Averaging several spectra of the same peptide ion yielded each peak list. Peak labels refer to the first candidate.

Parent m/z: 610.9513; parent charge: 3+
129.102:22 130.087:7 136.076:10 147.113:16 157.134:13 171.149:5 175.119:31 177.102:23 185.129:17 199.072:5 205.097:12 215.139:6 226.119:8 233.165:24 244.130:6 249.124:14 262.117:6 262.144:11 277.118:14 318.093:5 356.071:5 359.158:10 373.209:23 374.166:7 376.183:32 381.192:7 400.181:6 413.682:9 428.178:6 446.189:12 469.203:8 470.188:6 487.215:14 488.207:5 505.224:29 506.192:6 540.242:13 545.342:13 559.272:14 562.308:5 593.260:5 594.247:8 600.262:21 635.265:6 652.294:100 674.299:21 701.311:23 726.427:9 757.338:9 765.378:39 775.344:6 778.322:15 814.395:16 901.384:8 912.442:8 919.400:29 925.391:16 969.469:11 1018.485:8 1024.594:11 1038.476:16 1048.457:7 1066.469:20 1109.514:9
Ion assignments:
y1-H2O: 129.10
y1-NH3: 130.09
y1: 147.11
internal GF-CO: 177.10
internal GF: 205.10
y2-H2O: 244.13
internal FE-CO: 249.12
internal FE: 277.12
internal SDD: 318.09
y3-NH3: 359.16
y3: 376.18
b4-H2O: 428.18
b4: 446.19
y4-H2O: 487.22
y4: 505.22
internal FEND: 506.19
b5: 559.27
y5-NH3: 635.27
y5: 652.29
b6: 674.30
b7-H2O: 757.34
y6: 765.38
b7: 775.34
b9-H2O: 901.38
y7: 912.44
b9: 919.40
y8: 969.47
a10: 1038.48
b10-H2O: 1048.46
b10: 1066.47
Ranking:
1. KSDDIDTSGFIFENDK, 99%
Elemental formula: C79H119N19O31

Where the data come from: The sample derives from Escherichia coli. The technique used to fragment the peptides was HCD.